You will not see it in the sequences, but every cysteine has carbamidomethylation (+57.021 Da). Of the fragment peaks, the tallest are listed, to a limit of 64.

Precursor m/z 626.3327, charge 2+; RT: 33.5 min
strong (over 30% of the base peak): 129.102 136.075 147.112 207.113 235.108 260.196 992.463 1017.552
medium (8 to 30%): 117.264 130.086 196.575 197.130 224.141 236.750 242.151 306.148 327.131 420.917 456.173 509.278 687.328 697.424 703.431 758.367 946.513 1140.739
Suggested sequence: AYANETVKDIK - near certain
Precursor mass error: +0.1 ppm; Explained intensity: 75%; Bond coverage: 5 of 10; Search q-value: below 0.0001; Source protein: DNA topoisomerase 3 (topB, A0ABM5M4I6); Location: 587-597; Protein's organism: Bacillus atrophaeus; Neutral mass: 1250.651 Da; Order not fixed by the main ion series: A1-Y2, N4-E5, T6-D9
Matched peaks: 207.113 a2 | 260.196 y2 | 136.075 imm(Y) | 235.108 b2 | 1017.552 y9 | 129.102 y1-H2O | 992.463 b9 | 147.112 y1 | 703.431 y6 | 946.513 y8 | 306.148 b3 | 509.278 y9 2+ | 130.086 y1-NH3

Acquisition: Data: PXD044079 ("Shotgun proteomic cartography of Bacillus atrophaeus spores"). The sample analysed here came from Bacillus atrophaeus ATCC 9372. Experimental condition: strain: ATCC 9372; material: spores; extract: SDS-PAGE single band, trypsin digest. Digested with trypsin. Run on Q Exactive HF.